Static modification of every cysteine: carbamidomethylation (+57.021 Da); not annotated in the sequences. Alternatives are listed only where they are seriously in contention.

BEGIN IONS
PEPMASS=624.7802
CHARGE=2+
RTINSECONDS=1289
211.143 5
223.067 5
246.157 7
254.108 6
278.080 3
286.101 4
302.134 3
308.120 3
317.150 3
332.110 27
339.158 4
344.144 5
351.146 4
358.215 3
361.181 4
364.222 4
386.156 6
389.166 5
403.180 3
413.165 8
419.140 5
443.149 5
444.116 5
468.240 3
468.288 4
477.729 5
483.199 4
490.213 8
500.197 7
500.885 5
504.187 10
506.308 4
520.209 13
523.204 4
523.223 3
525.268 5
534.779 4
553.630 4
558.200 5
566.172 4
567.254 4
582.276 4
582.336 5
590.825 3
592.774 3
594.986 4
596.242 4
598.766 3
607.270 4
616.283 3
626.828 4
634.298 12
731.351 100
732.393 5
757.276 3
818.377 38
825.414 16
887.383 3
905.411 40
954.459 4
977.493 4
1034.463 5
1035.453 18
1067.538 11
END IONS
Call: VDESSPICDAR, 99%
Modified residues: only the fixed ones
Molecular formula: C49H81N15O21S
Intensity explained: 53%
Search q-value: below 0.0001
Protein match: Pilus assembly ATPase CpaF (cpaF, A0A0H3CDS2)
Location: 207-217
Neutral mass: 1247.546 Da
Order not shown by the fragments: V1-D2, I7-C8, A10-R11
Ions assigned: 731.351: y6, 905.411: y8, 818.377: y7, 332.110: internal-DES, 634.298: y5, 504.187: y4-NH3, 413.165: b4-H2O, 246.157: y2, 500.197: b5-H2O, 211.143: internal-PI, 419.140: internal-DESS, 344.144: b3, 1034.463: y9, 361.181: y3, 616.283: y5-H2O

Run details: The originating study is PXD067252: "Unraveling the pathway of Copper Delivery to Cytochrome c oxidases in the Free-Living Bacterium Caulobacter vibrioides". Sample: Caulobacter vibrioides NA1000. Recorded for this sample: strain: NA1000; material: whole cells. For digestion, trypsin was used. Spectra from timsTOF Pro.